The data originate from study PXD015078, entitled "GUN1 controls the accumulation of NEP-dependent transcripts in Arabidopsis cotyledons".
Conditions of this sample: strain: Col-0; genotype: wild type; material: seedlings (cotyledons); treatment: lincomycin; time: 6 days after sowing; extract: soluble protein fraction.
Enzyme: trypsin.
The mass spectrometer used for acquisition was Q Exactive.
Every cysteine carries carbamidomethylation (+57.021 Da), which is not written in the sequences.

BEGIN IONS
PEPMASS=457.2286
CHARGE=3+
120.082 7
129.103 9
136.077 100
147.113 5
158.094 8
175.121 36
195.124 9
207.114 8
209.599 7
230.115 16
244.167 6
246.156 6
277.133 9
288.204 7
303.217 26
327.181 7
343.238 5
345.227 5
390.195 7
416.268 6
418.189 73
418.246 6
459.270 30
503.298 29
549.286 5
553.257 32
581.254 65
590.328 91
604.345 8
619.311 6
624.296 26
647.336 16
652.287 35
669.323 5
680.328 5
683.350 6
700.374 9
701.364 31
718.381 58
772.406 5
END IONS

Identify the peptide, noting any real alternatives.
RTCYAQSSQIR - very high

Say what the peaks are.
imm(Y)	136.077
y1-NH3+	158.094
y1+	175.121
b3++	209.599
y2+	288.204
a3+	390.195
y3+	416.268
b3+	418.189
y4+	503.298
a4+	553.257
b4+	581.254
y5+	590.328
a5+	624.296
b5+	652.287
y6-H2O+	700.374
y6-NH3+	701.364
y6+	718.381
y7-NH3+	772.406

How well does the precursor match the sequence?
Error +5.2 ppm vs. calculated m/z 457.2262.

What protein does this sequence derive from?
Small ribosomal subunit protein eS1z (RPS3AA, Q9CAV0), residues 152 to 162; the same sequence is also encoded elsewhere (other genes: 2).

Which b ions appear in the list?
b3, b4 and b5.